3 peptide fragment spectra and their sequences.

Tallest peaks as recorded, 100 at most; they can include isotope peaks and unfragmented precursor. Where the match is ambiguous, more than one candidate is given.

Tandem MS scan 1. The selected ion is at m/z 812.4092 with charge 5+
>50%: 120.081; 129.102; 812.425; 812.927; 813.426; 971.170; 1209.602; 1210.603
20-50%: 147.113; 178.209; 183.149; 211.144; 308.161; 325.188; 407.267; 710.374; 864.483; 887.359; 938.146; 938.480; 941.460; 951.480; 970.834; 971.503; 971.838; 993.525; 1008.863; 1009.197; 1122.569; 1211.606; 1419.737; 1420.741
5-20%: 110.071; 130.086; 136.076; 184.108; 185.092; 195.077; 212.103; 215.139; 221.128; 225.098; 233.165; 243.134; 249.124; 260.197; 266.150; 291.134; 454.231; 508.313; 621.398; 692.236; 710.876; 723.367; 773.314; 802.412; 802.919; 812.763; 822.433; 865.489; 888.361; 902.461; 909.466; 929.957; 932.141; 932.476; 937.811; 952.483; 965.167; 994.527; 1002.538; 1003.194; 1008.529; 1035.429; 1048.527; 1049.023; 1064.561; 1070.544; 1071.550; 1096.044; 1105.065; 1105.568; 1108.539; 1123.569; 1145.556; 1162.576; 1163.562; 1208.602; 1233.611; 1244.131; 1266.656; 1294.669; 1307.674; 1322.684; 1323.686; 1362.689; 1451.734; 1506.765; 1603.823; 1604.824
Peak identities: 110.071 = imm. H, 120.081 = imm. F, 129.102 = y(1)-18, 130.086 = y(1)-17, 147.113 = y(1), 183.149 = int(PI-28), 184.108 = a(2), 185.092 = int(SP), 195.077 = b(2)-17, 211.144 = int(PI), 212.103 = b(2), 215.139 = int(LT), 221.128 = int(TF-28), 225.098 = int(SH), 243.134 = int(IE), 249.124 = int(TF), 260.197 = y(2), 308.161 = b(3)-17, 325.188 = b(3), 407.267 = y(3), 454.231 = b(4), 508.313 = y(4), 621.398 = y(5), 710.374 = y(12)^2, 710.876 = y(12)^2 iso1, 773.314 = b(7), 802.412 = y(14)^2, 802.919 = y(14)^2 iso1, 864.483 = y(7), 865.489 = y(7) iso1, 887.359 = b(8), 888.361 = b(8) iso1, 937.811 = y(25)^3, 938.146 = y(25)^3 iso1, 938.480 = y(25)^3 iso2, 970.834 = y(26)^3, 971.170 = y(26)^3 iso1, 971.503 = y(26)^3 iso2, 971.838 = y(26)^3 iso3, 993.525 = y(8), 994.527 = y(8) iso1, 1008.529 = y(27)^3, 1008.863 = y(27)^3 iso1, 1009.197 = y(27)^3 iso2, 1122.569 = y(9), 1123.569 = y(9) iso1, 1209.602 = y(10), 1210.603 = y(10) iso1, 1211.606 = y(10) iso2, 1322.684 = y(11), 1323.686 = y(11) iso1, 1362.689 = y(24)^2, 1419.737 = y(12), 1420.741 = y(12) iso1, 1506.765 = y(13), 1603.823 = y(14), 1604.824 = y(14) iso1
Peptide: NPIEDGM[Oxidation]NFIVSHTDSPRLDAKPSPISEENELTFIK as its M+1 isotope (confidence 99%)
Molecular formula: C177H278N46O61S

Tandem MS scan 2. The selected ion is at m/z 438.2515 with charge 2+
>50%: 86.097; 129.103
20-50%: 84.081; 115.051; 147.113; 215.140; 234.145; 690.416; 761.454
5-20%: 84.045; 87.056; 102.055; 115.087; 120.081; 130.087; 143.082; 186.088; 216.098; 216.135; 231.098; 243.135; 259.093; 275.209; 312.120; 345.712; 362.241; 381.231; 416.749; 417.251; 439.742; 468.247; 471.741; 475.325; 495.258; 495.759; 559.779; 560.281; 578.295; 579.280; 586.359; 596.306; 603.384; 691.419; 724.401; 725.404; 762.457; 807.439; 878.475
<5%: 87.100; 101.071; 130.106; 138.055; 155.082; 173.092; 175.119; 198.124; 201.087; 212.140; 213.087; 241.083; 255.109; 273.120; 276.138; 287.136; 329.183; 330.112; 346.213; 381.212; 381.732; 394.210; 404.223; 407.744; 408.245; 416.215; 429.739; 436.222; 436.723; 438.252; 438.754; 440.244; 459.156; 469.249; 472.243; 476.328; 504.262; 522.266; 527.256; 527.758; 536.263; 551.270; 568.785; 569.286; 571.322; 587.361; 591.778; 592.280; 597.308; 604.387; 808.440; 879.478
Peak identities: 84.045 = imm. Q-17, 84.081 = imm. K-17, 86.097 = imm. L/I, 87.100 = imm. L/I iso1, 101.071 = imm. Q, 129.103 = y(1)-18, 130.087 = y(1)-17, 130.106 = y(1)-18 iso1, 147.113 = y(1), 275.209 = y(2), 287.136 = int(ASQ), 329.183 = int(SQL), 345.712 = y(6)^2, 346.213 = y(6)^2 iso1, 362.241 = y(3), 381.231 = y(7)^2, 381.732 = y(7)^2 iso1, 416.215 = int(SQLS), 475.325 = y(4), 476.328 = y(4) iso1, 495.258 = b(5)-18, 586.359 = y(5)-17, 587.361 = y(5)-17 iso1, 603.384 = y(5), 604.387 = y(5) iso1, 690.416 = y(6), 691.419 = y(6) iso1, 761.454 = y(7), 762.457 = y(7) iso1
Peptide: [Acetyl]-AASQLSKK as its M+1 isotope (confidence 90%)
Molecular formula: C37H67N11O13

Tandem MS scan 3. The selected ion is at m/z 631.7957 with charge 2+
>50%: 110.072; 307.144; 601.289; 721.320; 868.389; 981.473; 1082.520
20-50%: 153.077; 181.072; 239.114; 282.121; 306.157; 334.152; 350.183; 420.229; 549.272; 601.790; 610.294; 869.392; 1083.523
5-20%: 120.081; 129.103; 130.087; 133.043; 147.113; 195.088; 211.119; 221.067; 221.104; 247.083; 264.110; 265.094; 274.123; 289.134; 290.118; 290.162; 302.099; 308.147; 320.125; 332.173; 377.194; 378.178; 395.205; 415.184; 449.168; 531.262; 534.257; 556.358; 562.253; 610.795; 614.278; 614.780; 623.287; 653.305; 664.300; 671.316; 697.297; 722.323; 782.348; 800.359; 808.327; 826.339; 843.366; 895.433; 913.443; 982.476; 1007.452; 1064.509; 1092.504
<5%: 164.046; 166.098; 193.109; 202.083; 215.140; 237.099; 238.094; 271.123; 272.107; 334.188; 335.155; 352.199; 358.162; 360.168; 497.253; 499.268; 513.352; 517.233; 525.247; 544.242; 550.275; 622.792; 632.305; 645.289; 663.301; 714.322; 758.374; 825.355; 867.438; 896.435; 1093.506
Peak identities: 110.072 = imm. H, 120.081 = imm. F, 129.103 = y(1)-18, 130.087 = y(1)-17, 133.043 = imm. C(cam), 147.113 = y(1), 289.134 = y(2)-18, 290.118 = y(2)-17, 302.099 = int(GDE), 307.144 = y(2), 308.147 = y(2) iso1, 320.125 = int(FGD), 358.162 = int(DEL), 415.184 = int(GDEL), 420.229 = y(3), 449.168 = int(FGDE), 531.262 = y(4)-18, 549.272 = y(4), 550.275 = y(4) iso1, 622.792 = precursor-17^2, 623.287 = precursor-17^2 iso1, 664.300 = y(5), 721.320 = y(6), 722.323 = y(6) iso1, 868.389 = y(7), 869.392 = y(7) iso1, 981.473 = y(8), 982.476 = y(8) iso1, 1064.509 = y(9)-18, 1082.520 = y(9), 1083.523 = y(9) iso1
Peptide: [Acetyl]-HTLFGDELC[Carbamidomethyl]K as its M+1 isotope (confidence 90%)
Molecular formula: C55H84N14O18S

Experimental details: Source species: Borreliella burgdorferi. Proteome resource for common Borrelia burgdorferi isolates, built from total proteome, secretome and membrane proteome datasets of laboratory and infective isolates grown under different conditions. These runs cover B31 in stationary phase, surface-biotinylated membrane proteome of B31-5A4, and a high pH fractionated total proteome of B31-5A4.